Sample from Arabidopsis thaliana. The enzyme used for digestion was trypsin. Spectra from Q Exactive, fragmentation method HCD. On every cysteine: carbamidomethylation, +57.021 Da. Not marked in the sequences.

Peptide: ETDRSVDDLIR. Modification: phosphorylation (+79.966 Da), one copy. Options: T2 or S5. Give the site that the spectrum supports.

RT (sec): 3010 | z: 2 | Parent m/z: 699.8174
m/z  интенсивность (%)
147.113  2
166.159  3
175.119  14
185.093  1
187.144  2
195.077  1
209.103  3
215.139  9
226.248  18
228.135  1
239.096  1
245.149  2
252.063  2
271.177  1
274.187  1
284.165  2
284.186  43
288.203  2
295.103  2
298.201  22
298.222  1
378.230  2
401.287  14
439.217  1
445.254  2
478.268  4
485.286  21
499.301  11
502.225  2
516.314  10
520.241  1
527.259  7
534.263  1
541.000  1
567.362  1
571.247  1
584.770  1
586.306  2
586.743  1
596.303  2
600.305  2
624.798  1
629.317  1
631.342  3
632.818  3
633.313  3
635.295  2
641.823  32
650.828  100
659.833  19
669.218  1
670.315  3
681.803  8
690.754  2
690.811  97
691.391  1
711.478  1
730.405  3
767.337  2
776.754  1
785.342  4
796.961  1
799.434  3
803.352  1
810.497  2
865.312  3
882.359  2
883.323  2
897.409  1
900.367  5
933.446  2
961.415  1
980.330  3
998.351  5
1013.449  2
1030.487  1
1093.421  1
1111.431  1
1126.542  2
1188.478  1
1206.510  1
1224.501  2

Take b4 at 502.225, y8++ at 527.259 and y9++ at 584.770: this evidence fits S5 and not T2. The modification sits at S5, so the peptide is ETDRS[Phospho]VDDLIR.

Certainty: confident, 99%
Ion assignments: 175.119 y1 +R, 288.203 y2 +I, 401.287 y3 +L, 516.314 y4 +D, 631.342 y5 +D, 730.405 y6 +V, 897.409 y7 +S[Phospho], 527.259 y8++ +R, 584.770 y9++ +D, 635.295 y10++ +T, 502.225 b4, 669.218 b5 +S[Phospho], 883.323 b7 +VD, 998.351 b8 +D, 1111.431 b9 +L, 271.177 y2-NH3, 799.434 y7-H3PO4, 478.268 y8-H3PO4++, 586.306 y10-H3PO4++, 571.247 b5-H3PO4, 670.315 b6-H3PO4, 785.342 b7-H3PO4, 865.312 b7-H2O, 900.367 b8-H3PO4, 980.330 b8-H2O, 1013.449 b9-H3PO4, 1093.421 b9-H2O, 1126.542 b10-H3PO4, 1206.510 b10-H2O, 650.828 precursor-H3PO4++, 690.811 precursor-H2O++